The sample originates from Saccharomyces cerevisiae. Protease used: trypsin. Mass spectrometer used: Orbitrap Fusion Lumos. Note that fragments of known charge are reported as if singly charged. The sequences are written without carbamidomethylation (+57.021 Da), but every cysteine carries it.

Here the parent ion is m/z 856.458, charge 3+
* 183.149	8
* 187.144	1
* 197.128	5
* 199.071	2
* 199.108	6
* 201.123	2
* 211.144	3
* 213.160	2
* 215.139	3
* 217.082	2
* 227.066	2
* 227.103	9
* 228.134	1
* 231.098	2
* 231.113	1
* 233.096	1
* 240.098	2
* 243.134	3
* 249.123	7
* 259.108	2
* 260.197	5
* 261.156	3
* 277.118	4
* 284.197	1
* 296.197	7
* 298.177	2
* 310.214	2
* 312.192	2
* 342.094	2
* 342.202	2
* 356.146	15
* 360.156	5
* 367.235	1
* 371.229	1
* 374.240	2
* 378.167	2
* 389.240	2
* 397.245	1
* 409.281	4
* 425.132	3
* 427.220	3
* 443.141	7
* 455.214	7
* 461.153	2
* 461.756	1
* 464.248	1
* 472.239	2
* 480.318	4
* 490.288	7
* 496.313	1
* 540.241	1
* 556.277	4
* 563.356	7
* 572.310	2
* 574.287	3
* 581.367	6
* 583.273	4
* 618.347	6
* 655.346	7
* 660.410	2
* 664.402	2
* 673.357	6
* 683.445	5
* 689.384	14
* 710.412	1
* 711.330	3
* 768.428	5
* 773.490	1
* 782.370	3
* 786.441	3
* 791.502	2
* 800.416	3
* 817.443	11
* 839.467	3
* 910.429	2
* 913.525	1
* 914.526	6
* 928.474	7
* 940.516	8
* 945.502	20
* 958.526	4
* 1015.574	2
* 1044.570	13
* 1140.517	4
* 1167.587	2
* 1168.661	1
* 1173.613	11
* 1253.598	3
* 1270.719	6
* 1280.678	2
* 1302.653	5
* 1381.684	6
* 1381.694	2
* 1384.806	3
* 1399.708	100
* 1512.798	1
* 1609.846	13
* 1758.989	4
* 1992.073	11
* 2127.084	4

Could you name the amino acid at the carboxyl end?
It is lysine (K).

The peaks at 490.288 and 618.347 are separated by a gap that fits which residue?
It works out to 128.059, which fits glutamine (Q) (residue mass 128.059).

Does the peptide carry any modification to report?
Negative.

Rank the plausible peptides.
EFTPVVLATPIPEEVQQAQTEIK [high]

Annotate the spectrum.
{"260.197": "y2", "389.240": "y3", "490.288": "y4", "618.347": "y5", "689.384": "y6", "817.443": "y7", "945.502": "y8", "1044.570": "y9", "1173.613": "y10", "1302.653": "y11", "1399.708": "y12", "1512.798": "y13", "1609.846": "y14", "277.118": "b2", "378.167": "b3", "574.287": "b5", "673.357": "b6", "786.441": "b7", "958.526": "b9", "1168.661": "b11", "371.229": "y3-H2O", "800.416": "y7-NH3", "928.474": "y8-NH3", "464.248": "y8-H2O^2+", "1381.694": "y12-H2O", "259.108": "b2-H2O", "360.156": "b3-H2O", "556.277": "b5-H2O", "655.346": "b6-H2O", "768.428": "b7-H2O", "839.467": "b8-H2O", "940.516": "b9-H2O", "249.123": "a2", "183.149": "internal PI-CO", "197.128": "internal PV", "199.108": "internal TP", "211.144": "internal PI", "213.160": "internal VL", "215.139": "internal EI-CO", "227.103": "internal PE", "228.134": "internal VQ", "231.098": "internal TE", "243.134": "internal EI", "284.197": "internal VLA", "296.197": "internal PVV", "298.177": "internal TPV", "312.192": "internal TPI", "356.146": "internal PEE", "397.245": "internal TPVV", "409.281": "internal PVVL", "455.214": "internal PEEV", "472.239": "internal QTEI", "480.318": "internal PVVLA", "581.367": "internal PVVLAT", "583.273": "internal PEEVQ", "711.330": "internal PEEVQQ"}

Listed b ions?
b2, b3, b5, b6, b7, b9 and b11.

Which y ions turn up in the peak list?
y2, y3, y4, y5, y6, y7, y8, y9, y10, y11, y12, y13 and y14.

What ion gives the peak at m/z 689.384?
You are looking at y6 at m/z 689.384, which corresponds to the last 6 residues (AQTEIK), charge 1+.